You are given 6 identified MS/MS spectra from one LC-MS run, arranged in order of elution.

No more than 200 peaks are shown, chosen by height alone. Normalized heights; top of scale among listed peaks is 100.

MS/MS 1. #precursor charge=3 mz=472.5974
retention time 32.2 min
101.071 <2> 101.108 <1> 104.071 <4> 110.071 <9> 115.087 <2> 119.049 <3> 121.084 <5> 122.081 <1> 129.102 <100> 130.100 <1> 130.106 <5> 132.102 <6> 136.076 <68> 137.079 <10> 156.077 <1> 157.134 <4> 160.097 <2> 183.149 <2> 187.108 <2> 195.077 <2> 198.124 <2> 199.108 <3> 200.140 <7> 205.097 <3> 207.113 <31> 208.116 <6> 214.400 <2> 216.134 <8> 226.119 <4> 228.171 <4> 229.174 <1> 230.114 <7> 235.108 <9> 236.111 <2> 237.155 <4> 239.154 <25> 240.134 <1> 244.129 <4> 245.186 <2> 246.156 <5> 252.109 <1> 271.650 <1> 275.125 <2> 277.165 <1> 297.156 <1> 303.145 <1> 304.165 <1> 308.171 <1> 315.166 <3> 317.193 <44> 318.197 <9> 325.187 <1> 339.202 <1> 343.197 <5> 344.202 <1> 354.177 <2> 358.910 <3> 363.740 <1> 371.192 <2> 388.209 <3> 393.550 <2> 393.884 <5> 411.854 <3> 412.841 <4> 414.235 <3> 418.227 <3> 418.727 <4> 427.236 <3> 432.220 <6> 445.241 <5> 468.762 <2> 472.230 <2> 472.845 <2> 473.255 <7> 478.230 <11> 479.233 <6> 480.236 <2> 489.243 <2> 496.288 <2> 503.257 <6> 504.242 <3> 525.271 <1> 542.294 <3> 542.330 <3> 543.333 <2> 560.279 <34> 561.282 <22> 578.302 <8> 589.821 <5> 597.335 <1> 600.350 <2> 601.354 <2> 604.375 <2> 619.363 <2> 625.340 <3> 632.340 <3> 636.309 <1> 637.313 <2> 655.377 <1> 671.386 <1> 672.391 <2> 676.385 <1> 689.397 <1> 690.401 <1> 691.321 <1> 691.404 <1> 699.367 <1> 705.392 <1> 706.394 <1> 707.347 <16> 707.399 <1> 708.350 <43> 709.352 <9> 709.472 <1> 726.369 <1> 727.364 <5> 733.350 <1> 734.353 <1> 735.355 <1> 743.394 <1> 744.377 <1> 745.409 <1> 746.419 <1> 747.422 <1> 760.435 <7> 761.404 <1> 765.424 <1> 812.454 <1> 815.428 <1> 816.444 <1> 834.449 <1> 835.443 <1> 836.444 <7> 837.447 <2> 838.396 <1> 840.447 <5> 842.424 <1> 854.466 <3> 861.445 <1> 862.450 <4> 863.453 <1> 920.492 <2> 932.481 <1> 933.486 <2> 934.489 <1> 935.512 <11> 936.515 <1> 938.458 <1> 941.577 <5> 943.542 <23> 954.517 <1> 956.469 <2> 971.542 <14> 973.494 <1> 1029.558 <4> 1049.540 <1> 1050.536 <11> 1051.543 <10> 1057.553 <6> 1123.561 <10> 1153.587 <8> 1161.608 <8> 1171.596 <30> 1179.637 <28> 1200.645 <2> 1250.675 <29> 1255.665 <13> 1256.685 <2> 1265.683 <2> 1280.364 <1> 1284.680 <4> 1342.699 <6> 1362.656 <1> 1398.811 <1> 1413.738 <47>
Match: SKTQPLQHHNLL (strong, 90%)
Mods: none
Monoisotopic mass: 1414.7681 Da
Precursor mass error: +1.6 ppm
Precursor neutral mass: 1414.770 Da
Annotation: 101.071 -> imm(Q), 101.108 -> imm(K), 110.071 -> imm(H), 132.102 -> y1, 198.124 -> b2-H2O, 199.108 -> b2-NH3, 216.134 -> b2, 240.134 -> y4-NH3++, 245.186 -> y2, 271.650 -> b5++, 445.241 -> b4, 496.288 -> y4, 525.271 -> b5-NH3, 542.294 -> b5, 655.377 -> b6, 744.377 -> y6-NH3, 761.404 -> y6, 765.424 -> b7-H2O, 920.492 -> b8, 954.517 -> y8-NH3, 971.542 -> y8, 1029.558 -> a9, 1057.553 -> b9, 1153.587 -> b10-H2O, 1171.596 -> b10, 1200.645 -> y10, 1256.685 -> a11, 1284.680 -> b11
Looks chimeric with: YAKDVKFGADARA, 3+, precursor 471.25. Ions: 235.108 -> b2, 246.156 -> y2, 317.193 -> y3, 432.220 -> y4, 478.230 -> b4, 503.257 -> y5, 560.279 -> y6, 705.392 -> b6, 707.347 -> y7, 835.443 -> y8, 1049.540 -> y10

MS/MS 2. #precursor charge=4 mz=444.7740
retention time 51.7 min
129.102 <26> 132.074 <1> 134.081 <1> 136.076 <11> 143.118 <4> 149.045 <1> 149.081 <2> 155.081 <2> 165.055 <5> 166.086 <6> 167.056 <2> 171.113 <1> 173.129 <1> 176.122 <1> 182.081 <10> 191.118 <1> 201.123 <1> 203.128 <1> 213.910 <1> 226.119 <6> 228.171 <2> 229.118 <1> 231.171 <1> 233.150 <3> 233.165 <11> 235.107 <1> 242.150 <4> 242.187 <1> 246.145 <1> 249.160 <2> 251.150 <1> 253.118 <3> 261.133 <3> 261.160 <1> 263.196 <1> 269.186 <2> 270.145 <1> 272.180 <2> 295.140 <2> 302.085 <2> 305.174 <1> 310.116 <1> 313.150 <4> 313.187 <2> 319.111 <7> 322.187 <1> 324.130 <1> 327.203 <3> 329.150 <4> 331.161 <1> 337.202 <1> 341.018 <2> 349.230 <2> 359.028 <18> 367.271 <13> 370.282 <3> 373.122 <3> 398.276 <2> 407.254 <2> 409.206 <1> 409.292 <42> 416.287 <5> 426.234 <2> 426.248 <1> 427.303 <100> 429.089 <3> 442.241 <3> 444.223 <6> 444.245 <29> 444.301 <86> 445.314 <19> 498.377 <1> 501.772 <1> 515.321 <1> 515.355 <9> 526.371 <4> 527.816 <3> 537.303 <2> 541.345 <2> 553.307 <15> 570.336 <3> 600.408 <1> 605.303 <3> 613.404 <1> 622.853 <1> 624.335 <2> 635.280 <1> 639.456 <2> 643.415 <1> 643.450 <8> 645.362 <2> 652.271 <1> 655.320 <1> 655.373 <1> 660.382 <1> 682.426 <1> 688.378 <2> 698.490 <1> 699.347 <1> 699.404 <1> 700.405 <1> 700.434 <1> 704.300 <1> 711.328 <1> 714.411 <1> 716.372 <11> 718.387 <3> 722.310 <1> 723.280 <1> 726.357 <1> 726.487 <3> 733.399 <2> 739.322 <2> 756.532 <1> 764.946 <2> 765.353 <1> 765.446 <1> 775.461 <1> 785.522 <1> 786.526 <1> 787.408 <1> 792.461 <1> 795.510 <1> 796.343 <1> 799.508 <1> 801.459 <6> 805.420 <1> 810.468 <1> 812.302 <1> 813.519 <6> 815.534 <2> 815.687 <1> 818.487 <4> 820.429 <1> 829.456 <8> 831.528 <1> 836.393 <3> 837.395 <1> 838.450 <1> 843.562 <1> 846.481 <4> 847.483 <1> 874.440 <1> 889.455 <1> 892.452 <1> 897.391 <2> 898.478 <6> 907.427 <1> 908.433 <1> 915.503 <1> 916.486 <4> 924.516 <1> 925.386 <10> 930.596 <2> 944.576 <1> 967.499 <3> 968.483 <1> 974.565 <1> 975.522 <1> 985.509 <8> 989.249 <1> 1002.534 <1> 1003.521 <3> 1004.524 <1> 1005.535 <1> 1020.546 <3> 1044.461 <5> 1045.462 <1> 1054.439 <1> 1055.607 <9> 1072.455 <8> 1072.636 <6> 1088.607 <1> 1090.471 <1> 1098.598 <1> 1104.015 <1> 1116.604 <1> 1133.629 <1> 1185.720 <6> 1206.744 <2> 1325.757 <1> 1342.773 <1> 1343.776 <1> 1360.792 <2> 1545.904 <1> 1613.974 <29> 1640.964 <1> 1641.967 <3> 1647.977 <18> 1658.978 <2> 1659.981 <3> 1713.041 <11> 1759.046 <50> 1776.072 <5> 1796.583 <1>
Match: KGRLDYLSSLKVKGLV (very strong, 99%)
Mods: none
Monoisotopic mass: 1775.0669 Da
Precursor mass error: -0.0 ppm
Protein match: Amino acid transporter heavy chain SLC3A2 (SLC3A2, P08195)
Precursor neutral mass: 1775.067 Da
Annotation: 136.076 -> imm(Y), 231.171 -> y2, 398.276 -> y4-H2O, 416.287 -> y4, 501.772 -> b9-H2O++, 515.355 -> y5, 553.307 -> b5-NH3, 570.336 -> b5, 622.853 -> b11-NH3++, 643.450 -> y6, 716.372 -> b6-NH3, 733.399 -> b6, 756.532 -> y7, 764.946 -> b14-NH3++, 765.446 -> b14-NH3++ 13C, 818.487 -> a7, 829.456 -> b7-NH3, 843.562 -> y8, 846.481 -> b7, 847.483 -> b7 13C, 915.503 -> b8-H2O, 916.486 -> b8-NH3, 930.596 -> y9, 1002.534 -> b9-H2O, 1003.521 -> b9-NH3, 1004.524 -> b9-NH3 13C, 1020.546 -> b9, 1116.604 -> b10-NH3, 1133.629 -> b10, 1206.744 -> y11, 1342.773 -> b12-H2O, 1343.776 -> b12-H2O 13C, 1360.792 -> b12, 1545.904 -> b14, 1641.967 -> b15-NH3, 1647.977 -> y15, 1776.072 -> p

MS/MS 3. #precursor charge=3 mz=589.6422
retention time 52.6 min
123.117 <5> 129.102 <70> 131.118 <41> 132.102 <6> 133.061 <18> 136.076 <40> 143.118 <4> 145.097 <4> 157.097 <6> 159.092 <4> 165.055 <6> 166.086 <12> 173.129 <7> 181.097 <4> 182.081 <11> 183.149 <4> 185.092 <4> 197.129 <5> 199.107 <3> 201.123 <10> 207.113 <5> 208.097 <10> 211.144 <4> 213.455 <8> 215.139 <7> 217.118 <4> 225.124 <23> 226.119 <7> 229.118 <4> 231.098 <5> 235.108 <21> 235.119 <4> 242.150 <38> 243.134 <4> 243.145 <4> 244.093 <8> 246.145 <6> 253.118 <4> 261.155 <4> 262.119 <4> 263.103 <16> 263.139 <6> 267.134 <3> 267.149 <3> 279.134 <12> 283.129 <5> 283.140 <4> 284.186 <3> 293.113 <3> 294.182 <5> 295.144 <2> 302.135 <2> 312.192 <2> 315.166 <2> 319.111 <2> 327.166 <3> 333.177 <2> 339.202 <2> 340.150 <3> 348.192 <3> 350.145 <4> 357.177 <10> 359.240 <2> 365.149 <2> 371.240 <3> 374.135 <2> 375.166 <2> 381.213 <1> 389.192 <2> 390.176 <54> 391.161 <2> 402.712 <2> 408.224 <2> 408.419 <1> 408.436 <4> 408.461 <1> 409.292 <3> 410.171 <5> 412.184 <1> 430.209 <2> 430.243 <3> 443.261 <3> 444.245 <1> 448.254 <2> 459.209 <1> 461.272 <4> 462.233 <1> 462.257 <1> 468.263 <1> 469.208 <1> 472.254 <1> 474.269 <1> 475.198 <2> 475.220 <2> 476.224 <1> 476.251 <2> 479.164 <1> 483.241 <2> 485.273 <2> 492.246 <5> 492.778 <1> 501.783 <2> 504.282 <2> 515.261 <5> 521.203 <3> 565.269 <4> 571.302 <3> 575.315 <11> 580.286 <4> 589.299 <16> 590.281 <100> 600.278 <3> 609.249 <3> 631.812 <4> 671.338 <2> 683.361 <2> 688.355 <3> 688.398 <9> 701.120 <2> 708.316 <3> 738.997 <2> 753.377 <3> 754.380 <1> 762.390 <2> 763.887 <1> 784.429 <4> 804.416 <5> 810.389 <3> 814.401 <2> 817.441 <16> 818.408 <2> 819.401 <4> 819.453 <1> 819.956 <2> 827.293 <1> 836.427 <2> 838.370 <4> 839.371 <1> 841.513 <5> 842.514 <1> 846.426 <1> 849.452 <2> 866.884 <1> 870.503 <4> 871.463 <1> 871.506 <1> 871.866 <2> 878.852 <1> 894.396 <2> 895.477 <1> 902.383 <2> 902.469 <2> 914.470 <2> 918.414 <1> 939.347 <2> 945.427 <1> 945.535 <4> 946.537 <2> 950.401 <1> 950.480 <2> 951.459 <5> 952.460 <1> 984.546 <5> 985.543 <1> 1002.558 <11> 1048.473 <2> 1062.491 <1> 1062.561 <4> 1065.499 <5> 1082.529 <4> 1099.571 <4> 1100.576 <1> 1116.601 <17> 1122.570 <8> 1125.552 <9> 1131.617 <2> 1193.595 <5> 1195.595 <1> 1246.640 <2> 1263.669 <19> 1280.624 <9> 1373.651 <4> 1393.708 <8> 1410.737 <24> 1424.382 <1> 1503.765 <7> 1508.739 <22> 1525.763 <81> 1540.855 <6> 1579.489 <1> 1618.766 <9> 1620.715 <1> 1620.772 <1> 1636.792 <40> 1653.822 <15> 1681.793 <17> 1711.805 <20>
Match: LQDFFNGKELNKSIN (very strong, 99%)
Mods: none
Monoisotopic mass: 1765.8999 Da
Precursor mass error: +2.8 ppm
Precursor neutral mass: 1765.905 Da
Annotation: 133.061 -> y1, 225.124 -> b2-NH3, 229.118 -> y2-NH3, 242.150 -> b2, 246.145 -> y2, 315.166 -> y3-H2O, 333.177 -> y3, 340.150 -> b3-NH3, 357.177 -> b3, 391.161 -> internal-QDF, 410.171 -> internal-DFF, 443.261 -> y4-H2O, 444.245 -> y4-NH3, 461.272 -> y4, 485.273 -> internal-KELN, 492.778 -> y9-H2O++, 501.783 -> y9++, 575.315 -> y5, 688.398 -> y6, 817.441 -> y7, 818.408 -> y14-H2O++, 945.535 -> y8, 946.537 -> y8 13C, 950.480 -> b8, 984.546 -> y9-H2O, 985.543 -> y9-H2O 13C, 1002.558 -> y9, 1062.491 -> b9-NH3, 1099.571 -> y10-NH3, 1100.576 -> y10-NH3 13C, 1116.601 -> y10, 1246.640 -> y11-NH3, 1263.669 -> y11, 1393.708 -> y12-NH3, 1410.737 -> y12, 1503.765 -> b13-H2O, 1508.739 -> y13-NH3, 1525.763 -> y13, 1636.792 -> y14-NH3, 1653.822 -> y14

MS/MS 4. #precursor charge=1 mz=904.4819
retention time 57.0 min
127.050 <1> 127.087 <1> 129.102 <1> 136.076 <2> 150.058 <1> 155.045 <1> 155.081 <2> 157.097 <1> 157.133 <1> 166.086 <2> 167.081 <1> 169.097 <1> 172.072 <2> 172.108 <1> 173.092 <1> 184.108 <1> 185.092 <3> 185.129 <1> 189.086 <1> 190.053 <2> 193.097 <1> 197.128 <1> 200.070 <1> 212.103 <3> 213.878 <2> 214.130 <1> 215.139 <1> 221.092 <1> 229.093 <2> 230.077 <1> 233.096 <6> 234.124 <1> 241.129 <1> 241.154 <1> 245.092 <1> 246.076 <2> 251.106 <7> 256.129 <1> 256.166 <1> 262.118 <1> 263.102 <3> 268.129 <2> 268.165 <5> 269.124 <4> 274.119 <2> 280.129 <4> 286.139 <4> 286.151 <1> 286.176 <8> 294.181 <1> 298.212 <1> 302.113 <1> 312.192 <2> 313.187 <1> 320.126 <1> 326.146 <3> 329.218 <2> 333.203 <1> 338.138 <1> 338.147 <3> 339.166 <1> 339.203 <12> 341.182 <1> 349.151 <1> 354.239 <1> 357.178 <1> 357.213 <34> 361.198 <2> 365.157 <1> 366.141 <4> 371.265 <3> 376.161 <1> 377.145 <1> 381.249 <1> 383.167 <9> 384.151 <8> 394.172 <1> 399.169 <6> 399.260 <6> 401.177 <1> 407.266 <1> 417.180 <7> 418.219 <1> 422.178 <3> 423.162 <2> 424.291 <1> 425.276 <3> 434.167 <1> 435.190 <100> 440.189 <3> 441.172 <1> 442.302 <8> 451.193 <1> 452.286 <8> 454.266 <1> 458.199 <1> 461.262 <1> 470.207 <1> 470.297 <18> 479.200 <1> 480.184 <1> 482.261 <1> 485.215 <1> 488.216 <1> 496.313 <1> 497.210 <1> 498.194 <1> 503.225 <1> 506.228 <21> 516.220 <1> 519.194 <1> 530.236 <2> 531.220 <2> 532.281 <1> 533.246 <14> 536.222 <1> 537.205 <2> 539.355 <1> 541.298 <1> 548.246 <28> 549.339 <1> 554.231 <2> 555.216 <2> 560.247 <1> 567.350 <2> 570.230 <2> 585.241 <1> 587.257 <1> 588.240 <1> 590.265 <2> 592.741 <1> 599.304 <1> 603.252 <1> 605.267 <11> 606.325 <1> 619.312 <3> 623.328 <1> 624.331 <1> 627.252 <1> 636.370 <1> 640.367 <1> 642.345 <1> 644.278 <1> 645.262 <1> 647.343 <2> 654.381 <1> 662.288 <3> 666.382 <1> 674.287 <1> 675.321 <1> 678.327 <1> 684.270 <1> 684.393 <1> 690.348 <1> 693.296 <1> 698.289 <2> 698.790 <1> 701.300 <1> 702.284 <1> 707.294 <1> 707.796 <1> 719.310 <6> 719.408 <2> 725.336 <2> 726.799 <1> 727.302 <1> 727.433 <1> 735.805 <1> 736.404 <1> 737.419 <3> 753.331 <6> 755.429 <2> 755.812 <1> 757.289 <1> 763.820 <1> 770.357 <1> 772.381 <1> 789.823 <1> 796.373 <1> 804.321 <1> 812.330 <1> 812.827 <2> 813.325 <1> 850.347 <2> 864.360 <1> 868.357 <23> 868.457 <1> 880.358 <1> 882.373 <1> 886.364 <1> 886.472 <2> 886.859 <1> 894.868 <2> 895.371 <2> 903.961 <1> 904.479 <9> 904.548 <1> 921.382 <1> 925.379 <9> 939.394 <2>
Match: ITALAPSTM (very strong, 99%)
Mods: none
Monoisotopic mass: 903.4736 Da
Precursor mass error: +1.2 ppm
Precursor neutral mass: 903.475 Da
Annotation: 150.058 -> y1, 215.139 -> b2, 233.096 -> y2-H2O, 251.106 -> y2, 256.129 -> internal-APS, 256.166 -> internal-ALA, 268.129 -> internal-PST-H2O, 286.139 -> internal-PST, 286.176 -> b3, 320.126 -> y3-H2O, 338.138 -> y3, 357.178 -> internal-APST, 357.213 -> internal-TALA, 371.265 -> a4, 381.249 -> b4-H2O, 399.260 -> b4, 417.180 -> y4-H2O, 435.190 -> y4, 442.302 -> a5, 452.286 -> b5-H2O, 470.297 -> b5, 488.216 -> y5-H2O, 506.228 -> y5, 539.355 -> a6, 549.339 -> b6-H2O, 567.350 -> b6, 619.312 -> y6, 636.370 -> b7-H2O, 654.381 -> b7, 690.348 -> y7, 727.433 -> a8, 737.419 -> b8-H2O, 755.429 -> b8, 886.472 -> p-H2O, 904.479 -> p

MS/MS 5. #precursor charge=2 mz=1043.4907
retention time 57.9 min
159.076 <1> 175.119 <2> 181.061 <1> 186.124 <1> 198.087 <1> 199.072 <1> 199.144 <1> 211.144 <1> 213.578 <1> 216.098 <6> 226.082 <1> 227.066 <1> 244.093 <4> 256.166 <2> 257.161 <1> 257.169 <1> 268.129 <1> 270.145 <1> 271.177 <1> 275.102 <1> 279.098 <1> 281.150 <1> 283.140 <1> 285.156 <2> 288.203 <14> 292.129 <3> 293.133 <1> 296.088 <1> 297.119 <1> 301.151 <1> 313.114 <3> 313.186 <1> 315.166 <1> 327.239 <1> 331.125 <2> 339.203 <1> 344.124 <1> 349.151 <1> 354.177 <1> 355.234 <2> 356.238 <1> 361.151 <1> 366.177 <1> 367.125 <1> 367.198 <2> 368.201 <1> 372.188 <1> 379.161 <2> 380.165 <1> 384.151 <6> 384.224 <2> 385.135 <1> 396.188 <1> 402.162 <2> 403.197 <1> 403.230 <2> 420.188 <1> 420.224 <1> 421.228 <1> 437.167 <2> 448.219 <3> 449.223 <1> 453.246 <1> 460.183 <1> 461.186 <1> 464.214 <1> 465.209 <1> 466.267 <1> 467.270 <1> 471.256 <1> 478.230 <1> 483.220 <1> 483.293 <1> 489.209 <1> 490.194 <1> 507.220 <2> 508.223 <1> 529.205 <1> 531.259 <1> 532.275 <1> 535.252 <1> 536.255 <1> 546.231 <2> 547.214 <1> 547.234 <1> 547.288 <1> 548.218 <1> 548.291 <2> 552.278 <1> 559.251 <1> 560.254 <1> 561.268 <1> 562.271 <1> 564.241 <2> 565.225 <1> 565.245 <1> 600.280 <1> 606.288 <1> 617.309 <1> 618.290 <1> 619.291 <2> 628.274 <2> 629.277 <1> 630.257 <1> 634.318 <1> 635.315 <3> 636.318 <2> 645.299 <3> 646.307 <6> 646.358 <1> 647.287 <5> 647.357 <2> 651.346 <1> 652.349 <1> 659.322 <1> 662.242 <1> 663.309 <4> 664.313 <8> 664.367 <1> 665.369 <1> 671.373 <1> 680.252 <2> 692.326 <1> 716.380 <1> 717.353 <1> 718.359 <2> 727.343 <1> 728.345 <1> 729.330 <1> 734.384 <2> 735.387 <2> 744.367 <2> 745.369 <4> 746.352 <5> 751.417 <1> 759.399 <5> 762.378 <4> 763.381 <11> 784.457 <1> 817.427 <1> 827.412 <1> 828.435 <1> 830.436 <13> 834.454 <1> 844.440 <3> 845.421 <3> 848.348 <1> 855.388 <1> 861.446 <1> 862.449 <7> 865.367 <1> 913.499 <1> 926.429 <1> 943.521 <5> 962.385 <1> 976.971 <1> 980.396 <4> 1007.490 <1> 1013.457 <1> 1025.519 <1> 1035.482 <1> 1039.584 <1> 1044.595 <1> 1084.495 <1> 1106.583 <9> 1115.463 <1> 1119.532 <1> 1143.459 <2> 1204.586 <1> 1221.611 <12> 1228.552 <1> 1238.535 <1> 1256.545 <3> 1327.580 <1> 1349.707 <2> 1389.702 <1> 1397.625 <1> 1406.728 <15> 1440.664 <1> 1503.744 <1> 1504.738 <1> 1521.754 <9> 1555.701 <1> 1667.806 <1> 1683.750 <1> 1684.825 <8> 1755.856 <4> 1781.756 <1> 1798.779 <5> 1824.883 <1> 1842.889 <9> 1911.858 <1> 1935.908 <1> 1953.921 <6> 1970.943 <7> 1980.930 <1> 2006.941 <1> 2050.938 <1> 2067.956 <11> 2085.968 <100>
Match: DQSAYDGKDYIALNEDLR (very strong, 99%)
Mods: none
Monoisotopic mass: 2084.9651 Da
Precursor mass error: +0.8 ppm
Protein match: HLA class I histocompatibility antigen, C alpha chain (HLA-C, P10321)
Precursor neutral mass: 2084.967 Da
Annotation: 159.076 -> internal-SA, 175.119 -> y1, 186.124 -> internal-GK, 216.098 -> a2, 226.082 -> b2-H2O, 227.066 -> b2-NH3, 244.093 -> b2, 271.177 -> y2-NH3, 279.098 -> internal-YD, 288.203 -> y2, 301.151 -> internal-DGK, 313.114 -> b3-H2O, 331.125 -> b3, 384.151 -> b4-H2O, 385.135 -> b4-NH3, 402.162 -> b4, 403.230 -> y3, 437.167 -> internal-SAYD, 464.214 -> internal-YDGK, 532.275 -> y4, 547.214 -> b5-H2O, 548.218 -> b5-H2O 13C, 565.225 -> b5, 662.242 -> b6-H2O, 680.252 -> b6, 759.399 -> y6, 830.436 -> y7, 848.348 -> b8-NH3, 865.367 -> b8, 943.521 -> y8, 962.385 -> b9-H2O, 976.971 -> y17-H2O++, 980.396 -> b9, 1106.583 -> y9, 1115.463 -> a10, 1143.459 -> b10, 1204.586 -> y10-NH3, 1221.611 -> y10, 1228.552 -> a11, 1238.535 -> b11-H2O, 1256.545 -> b11, 1327.580 -> b12, 1349.707 -> y11, 1389.702 -> y12-NH3, 1406.728 -> y12, 1440.664 -> b13, 1503.744 -> y13-H2O, 1504.738 -> y13-NH3, 1521.754 -> y13, 1667.806 -> y14-NH3, 1683.750 -> b15, 1684.825 -> y14, 1755.856 -> y15, 1781.756 -> b16-NH3, 1798.779 -> b16, 1824.883 -> y16-H2O, 1842.889 -> y16, 1911.858 -> b17, 1953.921 -> y17-NH3, 1970.943 -> y17, 2085.968 -> p

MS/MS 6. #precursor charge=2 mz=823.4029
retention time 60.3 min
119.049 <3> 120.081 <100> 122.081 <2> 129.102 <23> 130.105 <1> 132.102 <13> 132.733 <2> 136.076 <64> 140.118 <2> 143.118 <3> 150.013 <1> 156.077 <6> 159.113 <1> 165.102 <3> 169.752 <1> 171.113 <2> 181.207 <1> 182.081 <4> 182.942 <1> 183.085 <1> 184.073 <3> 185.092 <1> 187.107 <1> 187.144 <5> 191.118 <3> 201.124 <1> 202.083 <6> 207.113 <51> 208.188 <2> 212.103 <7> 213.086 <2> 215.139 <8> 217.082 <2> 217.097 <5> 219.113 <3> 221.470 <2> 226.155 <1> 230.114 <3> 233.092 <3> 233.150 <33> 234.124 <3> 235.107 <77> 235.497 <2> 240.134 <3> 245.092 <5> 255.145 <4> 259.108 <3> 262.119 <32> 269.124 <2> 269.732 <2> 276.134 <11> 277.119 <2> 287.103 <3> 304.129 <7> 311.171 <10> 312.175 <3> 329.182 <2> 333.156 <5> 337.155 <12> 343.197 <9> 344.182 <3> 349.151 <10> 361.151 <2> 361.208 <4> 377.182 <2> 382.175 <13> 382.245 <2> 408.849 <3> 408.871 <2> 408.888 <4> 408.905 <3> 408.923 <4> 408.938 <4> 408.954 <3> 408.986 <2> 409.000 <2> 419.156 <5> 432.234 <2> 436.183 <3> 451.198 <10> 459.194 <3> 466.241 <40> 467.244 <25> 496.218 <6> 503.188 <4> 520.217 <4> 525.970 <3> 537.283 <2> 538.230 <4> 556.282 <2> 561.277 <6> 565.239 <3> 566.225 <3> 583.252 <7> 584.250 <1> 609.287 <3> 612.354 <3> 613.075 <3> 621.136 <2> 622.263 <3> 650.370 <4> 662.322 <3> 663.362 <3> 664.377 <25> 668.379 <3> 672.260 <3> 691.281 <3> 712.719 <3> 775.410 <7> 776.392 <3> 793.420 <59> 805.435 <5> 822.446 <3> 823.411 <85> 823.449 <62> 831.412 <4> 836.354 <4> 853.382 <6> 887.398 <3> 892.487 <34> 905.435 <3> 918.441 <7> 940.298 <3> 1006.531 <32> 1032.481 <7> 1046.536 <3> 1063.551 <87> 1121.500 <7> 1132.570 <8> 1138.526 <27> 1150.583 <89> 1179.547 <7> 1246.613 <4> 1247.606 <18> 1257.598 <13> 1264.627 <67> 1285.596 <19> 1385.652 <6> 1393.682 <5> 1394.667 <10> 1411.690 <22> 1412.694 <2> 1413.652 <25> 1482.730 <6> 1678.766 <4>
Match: YAFNSGNVERFQTL (very strong, 99%)
Mods: none
Monoisotopic mass: 1644.7896 Da
Precursor mass error: +1.0 ppm
Protein match: 26S proteasome non-ATPase regulatory subunit 13 (PSMD13, Q9UNM6)
Precursor neutral mass: 1644.791 Da
Annotation: 120.081 -> imm(F), 132.102 -> y1, 136.076 -> imm(Y), 184.073 -> internal-NS-H2O, 191.118 -> internal-AF-CO, 202.083 -> internal-NS, 207.113 -> a2, 212.103 -> internal-QT-H2O, 215.139 -> y2-H2O, 217.097 -> b2-H2O, 219.113 -> internal-AF, 230.114 -> internal-QT, 233.150 -> y2, 234.124 -> internal-FN-CO, 235.107 -> b2, 262.119 -> internal-FN, 276.134 -> internal-FQ, 333.156 -> internal-AFN, 343.197 -> y3-H2O, 344.182 -> y3-NH3, 349.151 -> internal-FNS, 361.208 -> y3, 377.182 -> internal-FQT, 382.175 -> b3, 432.234 -> internal-RFQ, 496.218 -> b4, 561.277 -> internal-ERFQ, 565.239 -> b5-H2O, 566.225 -> b5-NH3, 583.252 -> b5, 584.250 -> b5 13C, 622.263 -> b6-H2O, 664.377 -> y5, 775.410 -> y6-H2O, 776.392 -> y6-NH3, 793.420 -> y6, 836.354 -> b8-NH3, 853.382 -> b8, 892.487 -> y7, 1006.531 -> y8, 1063.551 -> y9, 1121.500 -> b10-NH3, 1132.570 -> y10-H2O, 1138.526 -> b10, 1150.583 -> y10, 1246.613 -> y11-H2O, 1247.606 -> y11-NH3, 1257.598 -> a11, 1264.627 -> y11, 1285.596 -> b11, 1385.652 -> a12, 1393.682 -> y12-H2O, 1394.667 -> y12-NH3, 1411.690 -> y12, 1412.694 -> y12 13C, 1413.652 -> b12, 1482.730 -> y13

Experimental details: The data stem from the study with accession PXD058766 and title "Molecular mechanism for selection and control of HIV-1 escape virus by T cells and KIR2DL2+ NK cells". Species in the dataset: Homo sapiens and Human immunodeficiency virus 1. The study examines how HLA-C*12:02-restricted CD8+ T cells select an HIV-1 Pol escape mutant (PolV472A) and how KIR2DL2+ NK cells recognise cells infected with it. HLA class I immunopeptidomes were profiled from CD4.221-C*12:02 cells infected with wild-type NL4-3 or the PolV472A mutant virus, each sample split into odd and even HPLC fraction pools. The sample: strain: CD4.221-C*12:02; material: B lymphoblastoid cells; treatment: HIV-1 NL4-3 PolV472A infection; genotype: virus Pol V472A mutant; time: 3 days post infection; extract: HLA class I peptides (W6/32 immunoprecipitation); fraction: odd fraction pool. The peptides were analyzed without enzymatic digestion. Acquisition was done on Q Exactive HF.